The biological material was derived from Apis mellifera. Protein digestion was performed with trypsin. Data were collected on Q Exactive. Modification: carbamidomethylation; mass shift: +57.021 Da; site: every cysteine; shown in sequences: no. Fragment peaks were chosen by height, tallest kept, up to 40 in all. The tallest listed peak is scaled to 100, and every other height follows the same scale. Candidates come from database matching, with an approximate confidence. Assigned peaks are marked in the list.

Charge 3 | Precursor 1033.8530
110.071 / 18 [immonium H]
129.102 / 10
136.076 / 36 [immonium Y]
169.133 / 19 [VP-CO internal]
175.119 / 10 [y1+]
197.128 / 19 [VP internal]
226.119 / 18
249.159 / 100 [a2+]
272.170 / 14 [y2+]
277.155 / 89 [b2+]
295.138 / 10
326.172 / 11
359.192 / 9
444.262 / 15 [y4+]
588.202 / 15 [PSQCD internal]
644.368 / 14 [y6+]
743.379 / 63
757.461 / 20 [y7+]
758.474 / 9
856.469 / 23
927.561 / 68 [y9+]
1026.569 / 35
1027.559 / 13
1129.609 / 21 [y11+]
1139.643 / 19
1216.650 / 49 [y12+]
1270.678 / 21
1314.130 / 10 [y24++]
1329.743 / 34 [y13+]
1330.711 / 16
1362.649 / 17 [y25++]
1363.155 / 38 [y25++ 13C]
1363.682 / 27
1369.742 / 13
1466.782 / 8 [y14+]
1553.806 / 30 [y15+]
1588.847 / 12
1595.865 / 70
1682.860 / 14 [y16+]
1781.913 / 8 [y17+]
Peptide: YIVPSQCDINQVESHLSSDGILSITAPR
Assignment confidence: near certain
Runners-up: n/a
PTMs: only the fixed ones; Elemental formula: C133H215N37O46S; Calculated monoisotopic mass: 3098.5343 Da; Mass error: +0.9 ppm; Explained intensity: 64%; Backbone bonds with an ion: 16 of 27; Protein: Protein lethal(2)essential for life (724449, A0A7M7G737); Position in protein: 134-161; Species: Apis mellifera; Measured neutral mass: 3098.537 Da; Residues whose order the peaks leave open: Y1-I2, S5-Q11, S18-D19, G20-I21, S23-I24, T25-A26